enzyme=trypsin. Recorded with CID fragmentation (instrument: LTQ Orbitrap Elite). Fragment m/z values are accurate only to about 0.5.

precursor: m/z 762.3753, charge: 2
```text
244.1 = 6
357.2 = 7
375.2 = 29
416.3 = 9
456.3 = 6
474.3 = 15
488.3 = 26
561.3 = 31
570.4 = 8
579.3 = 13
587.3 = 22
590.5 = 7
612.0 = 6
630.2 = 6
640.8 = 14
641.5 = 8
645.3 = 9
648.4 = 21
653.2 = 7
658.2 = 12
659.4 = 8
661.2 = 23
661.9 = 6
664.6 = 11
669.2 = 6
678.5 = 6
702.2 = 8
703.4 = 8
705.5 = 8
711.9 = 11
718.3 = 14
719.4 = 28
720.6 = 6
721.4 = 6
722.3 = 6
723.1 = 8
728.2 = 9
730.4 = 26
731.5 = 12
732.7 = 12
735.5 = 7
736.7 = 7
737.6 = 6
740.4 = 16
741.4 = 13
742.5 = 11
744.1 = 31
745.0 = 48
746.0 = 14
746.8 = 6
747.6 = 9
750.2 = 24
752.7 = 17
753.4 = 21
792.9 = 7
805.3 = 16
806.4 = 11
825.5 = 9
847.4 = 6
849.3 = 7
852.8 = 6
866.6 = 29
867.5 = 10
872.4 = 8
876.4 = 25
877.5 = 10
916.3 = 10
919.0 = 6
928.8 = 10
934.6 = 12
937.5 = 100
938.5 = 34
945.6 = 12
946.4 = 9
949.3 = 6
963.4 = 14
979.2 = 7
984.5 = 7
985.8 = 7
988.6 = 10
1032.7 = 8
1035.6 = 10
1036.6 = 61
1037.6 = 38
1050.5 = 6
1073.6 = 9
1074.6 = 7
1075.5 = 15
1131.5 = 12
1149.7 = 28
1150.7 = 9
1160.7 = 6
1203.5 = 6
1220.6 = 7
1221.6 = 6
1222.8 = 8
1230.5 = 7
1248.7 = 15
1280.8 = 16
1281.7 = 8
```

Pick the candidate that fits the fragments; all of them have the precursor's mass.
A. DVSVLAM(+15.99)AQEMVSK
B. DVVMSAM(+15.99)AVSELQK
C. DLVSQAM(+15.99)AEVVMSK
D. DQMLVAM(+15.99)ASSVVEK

D
b and y ions that find a matching peak: 5 for A, 2 for B, 1 for C and 20 for D.

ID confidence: almost certain
Marked peaks:
244.1,b2+
357.2,b3-H2O+
375.2,b3+ or y3+
456.3,y4-H2O+
474.3,y4+
488.3,b4+
561.3,y5+
587.3,b5+
648.4,y6+
658.2,b6+
719.4,y7+
720.6,y7+ iso1
753.4,prec-H2O++
805.3,b7+
866.6,y8+
867.5,y8+ iso1
876.4,b8+
877.5,b8+ iso1
937.5,y9+
938.5,y9+ iso1
963.4,b9+
1036.6,y10+
1037.6,y10+ iso1
1050.5,b10+
1131.5,b11-H2O+
1149.7,y11+
1150.7,y11+ iso1
1248.7,b12+
1280.8,y12+
1281.7,y12+ iso1